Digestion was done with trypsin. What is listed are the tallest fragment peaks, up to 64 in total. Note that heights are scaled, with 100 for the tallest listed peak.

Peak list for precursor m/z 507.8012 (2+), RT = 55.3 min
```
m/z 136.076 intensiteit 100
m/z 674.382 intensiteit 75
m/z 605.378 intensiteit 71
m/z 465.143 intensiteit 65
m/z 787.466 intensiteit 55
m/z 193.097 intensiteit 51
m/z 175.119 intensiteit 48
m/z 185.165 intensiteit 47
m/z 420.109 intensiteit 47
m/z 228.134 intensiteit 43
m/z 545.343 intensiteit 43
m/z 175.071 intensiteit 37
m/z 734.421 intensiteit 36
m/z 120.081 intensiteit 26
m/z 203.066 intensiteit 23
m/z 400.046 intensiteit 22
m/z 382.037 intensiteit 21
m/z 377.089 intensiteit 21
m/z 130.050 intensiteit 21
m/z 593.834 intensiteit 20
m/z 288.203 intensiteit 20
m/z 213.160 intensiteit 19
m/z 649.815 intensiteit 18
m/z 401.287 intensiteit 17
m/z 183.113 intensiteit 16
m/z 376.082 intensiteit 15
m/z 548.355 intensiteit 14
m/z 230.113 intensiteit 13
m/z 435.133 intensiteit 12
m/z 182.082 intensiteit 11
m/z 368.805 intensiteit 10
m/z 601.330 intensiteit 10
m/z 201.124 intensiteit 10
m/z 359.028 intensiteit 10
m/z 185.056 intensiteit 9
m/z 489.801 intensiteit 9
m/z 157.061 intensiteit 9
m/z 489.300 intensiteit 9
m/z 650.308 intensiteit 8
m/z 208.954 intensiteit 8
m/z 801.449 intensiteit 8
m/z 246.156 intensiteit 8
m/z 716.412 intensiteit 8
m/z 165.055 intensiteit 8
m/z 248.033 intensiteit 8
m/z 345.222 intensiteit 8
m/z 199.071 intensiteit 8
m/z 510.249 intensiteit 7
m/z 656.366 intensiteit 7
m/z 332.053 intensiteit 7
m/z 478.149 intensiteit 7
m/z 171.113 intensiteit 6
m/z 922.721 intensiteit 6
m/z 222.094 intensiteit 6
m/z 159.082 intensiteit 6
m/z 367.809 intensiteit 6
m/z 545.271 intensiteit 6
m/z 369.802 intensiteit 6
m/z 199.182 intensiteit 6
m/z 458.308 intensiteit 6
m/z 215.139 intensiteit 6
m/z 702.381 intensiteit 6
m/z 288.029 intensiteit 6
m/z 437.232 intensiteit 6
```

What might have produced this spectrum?
  GAVIESLVAR (prob. 0.99)

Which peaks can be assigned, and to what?
y6+ 674.382
y7+ 787.466
y1+ 175.119
b3+ 228.134
y5+ 545.343
y2+ 246.156
y3+ 345.222
y6-H2O+ 656.366
y4+ 458.308

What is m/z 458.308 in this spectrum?
mz=458.308; ion=y4+; description=the last 4 residues (LVAR), charge 1+